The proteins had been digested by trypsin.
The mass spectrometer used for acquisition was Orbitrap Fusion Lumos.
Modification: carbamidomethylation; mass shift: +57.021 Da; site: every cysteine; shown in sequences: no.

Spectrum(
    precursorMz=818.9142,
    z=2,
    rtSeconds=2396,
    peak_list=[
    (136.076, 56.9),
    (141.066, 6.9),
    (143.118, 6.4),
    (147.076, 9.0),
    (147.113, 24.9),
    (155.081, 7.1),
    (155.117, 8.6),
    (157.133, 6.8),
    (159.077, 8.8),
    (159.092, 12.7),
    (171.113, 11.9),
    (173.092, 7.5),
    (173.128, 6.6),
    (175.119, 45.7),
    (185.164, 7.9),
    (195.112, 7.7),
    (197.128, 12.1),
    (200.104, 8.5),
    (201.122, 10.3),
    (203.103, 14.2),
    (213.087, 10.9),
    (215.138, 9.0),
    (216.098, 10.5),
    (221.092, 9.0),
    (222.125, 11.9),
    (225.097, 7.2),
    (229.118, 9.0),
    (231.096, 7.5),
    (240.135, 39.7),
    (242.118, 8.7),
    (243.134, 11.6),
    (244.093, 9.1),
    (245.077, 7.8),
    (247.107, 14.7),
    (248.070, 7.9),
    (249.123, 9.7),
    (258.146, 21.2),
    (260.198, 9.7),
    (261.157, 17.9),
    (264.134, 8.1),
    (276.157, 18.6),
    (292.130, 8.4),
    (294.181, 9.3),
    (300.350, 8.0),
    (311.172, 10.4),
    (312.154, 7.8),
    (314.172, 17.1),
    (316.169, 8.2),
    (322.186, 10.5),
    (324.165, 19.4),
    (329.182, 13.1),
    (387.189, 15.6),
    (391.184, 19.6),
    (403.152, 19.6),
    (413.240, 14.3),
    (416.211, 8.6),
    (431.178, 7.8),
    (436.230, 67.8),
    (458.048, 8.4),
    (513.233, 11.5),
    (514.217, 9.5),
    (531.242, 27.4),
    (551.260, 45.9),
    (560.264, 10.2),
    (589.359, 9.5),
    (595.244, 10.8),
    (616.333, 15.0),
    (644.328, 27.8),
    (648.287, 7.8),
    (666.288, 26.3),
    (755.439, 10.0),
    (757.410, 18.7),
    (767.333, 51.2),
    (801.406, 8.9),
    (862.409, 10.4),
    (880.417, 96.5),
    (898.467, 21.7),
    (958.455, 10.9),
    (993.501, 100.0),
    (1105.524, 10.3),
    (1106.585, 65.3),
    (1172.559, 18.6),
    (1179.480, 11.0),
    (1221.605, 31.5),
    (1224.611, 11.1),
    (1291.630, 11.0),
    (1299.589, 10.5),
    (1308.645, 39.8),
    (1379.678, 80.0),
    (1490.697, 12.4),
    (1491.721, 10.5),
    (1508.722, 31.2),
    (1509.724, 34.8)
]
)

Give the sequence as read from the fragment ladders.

For the precursor at m/z 818.9142 in charge state 2+, the neutral mass is 1635.814 Da.

The y series goes from the C-terminus, and its starting value is water plus a proton (19.018):
y1 175.119: +156.101 = R
y2 322.186: +147.067 = F
y3 436.230: +114.044 = N
y4 551.260: +115.030 = D
y5 666.288: +115.028 = D
y6 767.333: +101.045 = T
y7 880.417: +113.084 = L/I
y8 993.501: +113.084 = L/I
y9 1106.585: +113.084 = L/I
y10 1221.605: +115.020 = D
y11 1308.645: +87.040 = S
y12 1379.678: +71.033 = A
y13 1508.722: +129.044 = E
Subtract the last y ion from the whole peptide (MH+): 128.10 = K

The b ions, taken from the N-terminus, build up from a proton (1.007):
b2 258.146: +257.139 = a mass that would fit E + K, or R + T
b3 329.182: +71.036 = A
b4 416.211: +87.029 = S
b5 531.242: +115.031 = D
b6 644.328: +113.086 = L/I
b7 757.410: +113.082 = L/I

This spectrum was matched to KEASDIILTDDNFR, which has a computed mass of 1635.810 Da. Caveat: nothing in these steps tells L from I.

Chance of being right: 99%
Fragment annotation:
m/z 175.119: y1
m/z 322.186: y2
m/z 436.230: y3
m/z 551.260: y4
m/z 666.288: y5
m/z 767.333: y6
m/z 880.417: y7
m/z 993.501: y8
m/z 1106.585: y9
m/z 1221.605: y10
m/z 1308.645: y11
m/z 1379.678: y12
m/z 1508.722: y13
m/z 258.146: b2
m/z 329.182: b3
m/z 416.211: b4
m/z 531.242: b5
m/z 644.328: b6
m/z 757.410: b7
m/z 862.409: y7-H2O
m/z 1291.630: y11-NH3
m/z 1490.697: y13-H2O
m/z 240.135: b2-H2O
m/z 311.172: b3-H2O
m/z 312.154: b3-NH3
m/z 513.233: b5-H2O
m/z 514.217: b5-NH3
m/z 616.333: a6
m/z 141.066: internal AS-H2O
m/z 159.077: internal AS
m/z 197.128: internal LT-H2O
m/z 201.122: internal DI-CO
m/z 215.138: internal LT
m/z 229.118: internal DI
m/z 387.189: internal ASDI
m/z 1509.724: y13 M+1